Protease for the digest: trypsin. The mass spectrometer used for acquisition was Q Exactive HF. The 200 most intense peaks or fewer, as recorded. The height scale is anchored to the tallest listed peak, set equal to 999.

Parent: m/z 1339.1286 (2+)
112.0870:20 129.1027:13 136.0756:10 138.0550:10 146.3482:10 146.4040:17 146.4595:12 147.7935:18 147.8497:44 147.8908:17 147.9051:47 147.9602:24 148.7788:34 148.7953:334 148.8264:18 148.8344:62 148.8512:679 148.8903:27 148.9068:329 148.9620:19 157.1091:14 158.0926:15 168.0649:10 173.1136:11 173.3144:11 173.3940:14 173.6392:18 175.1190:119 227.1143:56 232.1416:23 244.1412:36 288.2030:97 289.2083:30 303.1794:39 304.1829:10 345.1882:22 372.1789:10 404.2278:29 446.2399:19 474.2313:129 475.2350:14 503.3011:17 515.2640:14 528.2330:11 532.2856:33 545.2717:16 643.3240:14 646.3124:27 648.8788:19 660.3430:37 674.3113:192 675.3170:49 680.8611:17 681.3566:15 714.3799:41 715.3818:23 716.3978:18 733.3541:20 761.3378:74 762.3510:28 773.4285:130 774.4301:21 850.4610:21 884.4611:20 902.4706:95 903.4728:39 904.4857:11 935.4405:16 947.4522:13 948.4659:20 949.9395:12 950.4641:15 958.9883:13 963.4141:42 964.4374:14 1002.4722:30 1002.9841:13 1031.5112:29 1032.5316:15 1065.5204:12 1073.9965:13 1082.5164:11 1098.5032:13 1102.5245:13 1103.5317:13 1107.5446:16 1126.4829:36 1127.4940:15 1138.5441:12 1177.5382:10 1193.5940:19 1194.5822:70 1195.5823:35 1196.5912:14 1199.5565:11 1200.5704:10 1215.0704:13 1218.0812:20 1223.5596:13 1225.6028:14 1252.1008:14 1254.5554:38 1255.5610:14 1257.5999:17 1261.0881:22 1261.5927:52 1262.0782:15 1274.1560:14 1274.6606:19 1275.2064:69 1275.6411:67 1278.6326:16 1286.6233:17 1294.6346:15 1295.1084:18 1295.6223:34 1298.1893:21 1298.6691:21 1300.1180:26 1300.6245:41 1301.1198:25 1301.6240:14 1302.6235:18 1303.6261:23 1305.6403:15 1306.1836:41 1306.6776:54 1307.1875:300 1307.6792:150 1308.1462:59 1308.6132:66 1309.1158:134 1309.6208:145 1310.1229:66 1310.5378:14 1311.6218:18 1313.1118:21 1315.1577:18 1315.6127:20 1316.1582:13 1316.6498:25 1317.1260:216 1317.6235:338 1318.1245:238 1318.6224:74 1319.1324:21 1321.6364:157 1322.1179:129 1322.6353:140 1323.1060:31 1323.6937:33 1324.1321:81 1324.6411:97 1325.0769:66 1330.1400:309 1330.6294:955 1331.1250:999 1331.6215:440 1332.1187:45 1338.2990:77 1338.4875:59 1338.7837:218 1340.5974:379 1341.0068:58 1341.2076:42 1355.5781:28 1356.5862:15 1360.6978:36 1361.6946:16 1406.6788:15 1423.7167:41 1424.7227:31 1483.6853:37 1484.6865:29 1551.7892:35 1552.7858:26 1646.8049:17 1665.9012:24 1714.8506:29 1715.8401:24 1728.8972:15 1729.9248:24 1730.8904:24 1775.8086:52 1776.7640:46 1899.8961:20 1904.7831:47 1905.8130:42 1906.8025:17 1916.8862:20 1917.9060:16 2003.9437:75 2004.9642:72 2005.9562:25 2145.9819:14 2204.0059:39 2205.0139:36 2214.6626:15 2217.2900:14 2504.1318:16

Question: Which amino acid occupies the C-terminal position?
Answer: R, that is, arginine.

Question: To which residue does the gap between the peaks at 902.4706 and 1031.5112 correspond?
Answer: The gap equals 129.0406 and corresponds to glutamate (E), which has a residue mass of 129.0426.

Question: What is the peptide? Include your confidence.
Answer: SRTEAESW[Oxidation]YQTKYEELQQTAGR (0.90)

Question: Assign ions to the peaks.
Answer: 112.0870 immonium R-NH3, 136.0756 immonium Y, 157.1091 y1-H2O+, 158.0926 y1-NH3+, 175.1190 y1+, 227.1143 b2-NH3+, 232.1416 y2+, 244.1412 b2+, 303.1794 y3+, 304.1829 y3+ iso1, 345.1882 b3+, 372.1789 int. EEL, 404.2278 y4+, 446.2399 a4+, 474.2313 b4+, 475.2350 b4+ iso1, 515.2640 y5-NH3+, 528.2330 b5-NH3+, 532.2856 y5+, 545.2717 b5+, 643.3240 y6-NH3+, 646.3124 a6+, 660.3430 y6+, 674.3113 b6+, 675.3170 b6+ iso1, 733.3541 b12-H2O++, 761.3378 b7+, 773.4285 y7+, 774.4301 y7+ iso1, 884.4611 y8-H2O+, 902.4706 y8+, 903.4728 y8+ iso1, 949.9395 y15-H2O++, 950.4641 y15-NH3++, 963.4141 b8+, 1002.4722 y16++, 1031.5112 y9+, 1102.5245 y18++, 1126.4829 b9+, 1127.4940 b9+ iso1, 1177.5382 y10-NH3+, 1194.5822 y10+, 1195.5823 y10+ iso1, 1196.5912 y10+ iso2, 1215.0704 b20-NH3++, 1223.5596 b20++, 1254.5554 b10+, 1255.5610 b10+ iso1, 1286.6233 y21-H2O++, 1295.6223 y21++, 1305.6403 y11-NH3+, 1330.1400 p-H2O++, 1330.6294 p-NH3++, 1331.1250 p-NH3++ iso1, 1331.6215 p-NH3++ iso2, 1332.1187 p-NH3++ iso3, 1355.5781 b11+, 1356.5862 b11+ iso1, 1406.6788 y12-NH3+, 1423.7167 y12+, 1424.7227 y12+ iso1, 1483.6853 b12+, 1484.6865 b12+ iso1, 1551.7892 y13+, 1552.7858 y13+ iso1, 1714.8506 y14+, 1715.8401 y14+ iso1, 1775.8086 b14+, 1899.8961 y15-NH3+, 1916.8862 y15+, 2003.9437 y16+, 2145.9819 b17+, 2204.0059 y18+, 2205.0139 y18+ iso1